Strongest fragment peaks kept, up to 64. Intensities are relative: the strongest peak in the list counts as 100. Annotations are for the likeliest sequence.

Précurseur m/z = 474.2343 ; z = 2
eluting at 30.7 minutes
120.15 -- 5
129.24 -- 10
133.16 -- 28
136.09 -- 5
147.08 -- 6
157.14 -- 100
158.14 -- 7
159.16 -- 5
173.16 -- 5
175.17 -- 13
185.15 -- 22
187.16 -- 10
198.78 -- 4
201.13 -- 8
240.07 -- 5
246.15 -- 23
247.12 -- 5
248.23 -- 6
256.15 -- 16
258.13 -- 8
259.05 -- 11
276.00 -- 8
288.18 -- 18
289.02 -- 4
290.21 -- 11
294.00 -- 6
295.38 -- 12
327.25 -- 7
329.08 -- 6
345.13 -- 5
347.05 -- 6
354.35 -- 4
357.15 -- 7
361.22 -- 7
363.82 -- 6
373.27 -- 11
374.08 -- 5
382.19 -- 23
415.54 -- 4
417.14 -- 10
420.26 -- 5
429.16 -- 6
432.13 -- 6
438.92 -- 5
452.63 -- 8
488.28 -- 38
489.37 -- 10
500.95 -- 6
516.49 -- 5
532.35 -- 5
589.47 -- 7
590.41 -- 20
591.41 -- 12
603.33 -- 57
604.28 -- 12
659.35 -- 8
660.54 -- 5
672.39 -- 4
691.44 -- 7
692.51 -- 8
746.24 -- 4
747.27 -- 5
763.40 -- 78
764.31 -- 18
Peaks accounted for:
a2 or y1-H2O 157.14
y1 175.17
b2 185.15
y2 288.18
b3-H2O 327.25
b3 345.13
y6++ 382.19
y3 417.14
y4 488.28
y4 isotope 489.37
y5 603.33
y5 isotope 604.28
y6 763.40
y6 isotope 764.31
Candidate: ALC(cam)DAELR, very strong
Elemental formula: C38H66N12O14S | Precursor error: -0.2 ppm | Matched intensity: 51% | Backbone bonds with an ion: 6 of 7 | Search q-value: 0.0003 | Protein match: Beta-hydroxyacyl-(Acyl-carrier-protein) dehydratase (FabZ-like) (BK022_12925, A0A1S1P5D7) | Precursor neutral mass: 946.454 Da | Order taken from the database: A1-L2

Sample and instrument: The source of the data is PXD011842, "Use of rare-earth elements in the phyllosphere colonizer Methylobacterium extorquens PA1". Organism(s): Methylorubrum extorquens PA1. The sample: strain: PA1; material: bacterial cells. Proteolysis: trypsin. The instrument was Orbitrap Fusion, and the fragmentation method was HCD. The fragment scans are low resolution (about ±0.5 m/z).